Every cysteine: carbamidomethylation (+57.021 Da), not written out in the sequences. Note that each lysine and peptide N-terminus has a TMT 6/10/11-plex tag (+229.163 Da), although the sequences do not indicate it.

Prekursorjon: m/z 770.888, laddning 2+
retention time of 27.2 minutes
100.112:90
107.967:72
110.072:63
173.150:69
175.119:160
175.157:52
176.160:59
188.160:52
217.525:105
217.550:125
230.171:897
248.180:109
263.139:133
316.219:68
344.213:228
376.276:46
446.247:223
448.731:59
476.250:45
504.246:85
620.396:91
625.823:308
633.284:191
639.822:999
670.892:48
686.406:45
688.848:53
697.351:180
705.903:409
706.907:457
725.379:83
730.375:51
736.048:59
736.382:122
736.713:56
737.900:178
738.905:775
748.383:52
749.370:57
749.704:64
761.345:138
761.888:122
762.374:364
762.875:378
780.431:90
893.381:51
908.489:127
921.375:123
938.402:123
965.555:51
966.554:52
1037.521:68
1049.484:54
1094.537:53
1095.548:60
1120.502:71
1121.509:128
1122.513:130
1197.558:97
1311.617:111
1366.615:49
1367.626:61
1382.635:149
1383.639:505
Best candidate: NCEQCKPF
How sure: 0.99
Other contenders: none
PTMs: only the fixed ones
Calculated monoisotopic mass: 1539.7580 Da
Bond coverage: 6 of 7
Termini: one end was not made by the enzyme
Order taken from the database: P7-F8
Annotated peaks:
263.139,y2
620.396,y3
780.431,y4
908.489,y5
1037.521,y6
1197.558,y7
344.213,b1
504.246,b2
633.284,b3
761.345,b4
921.375,b5
639.822,b6++
316.219,a1
476.250,a2
893.381,a5
761.888,prec-H2O++
762.374,prec-NH3++
230.171,whole tag
762.875,prec-NH3++ 13C

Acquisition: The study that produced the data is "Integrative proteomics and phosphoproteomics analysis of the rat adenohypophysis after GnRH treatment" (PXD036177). Sampled organism(s): Rattus norvegicus. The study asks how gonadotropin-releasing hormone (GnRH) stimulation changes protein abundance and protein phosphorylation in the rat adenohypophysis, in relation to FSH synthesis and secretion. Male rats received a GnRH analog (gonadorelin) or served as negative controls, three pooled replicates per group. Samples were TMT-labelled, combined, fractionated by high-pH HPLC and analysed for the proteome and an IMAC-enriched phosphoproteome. Conditions of this sample: material: adenohypophysis; multiplexed conditions: negative control and GnRH (gonadorelin) treated. Cleaved with trypsin. Instrument = Q Exactive HF; fragmentation = HCD.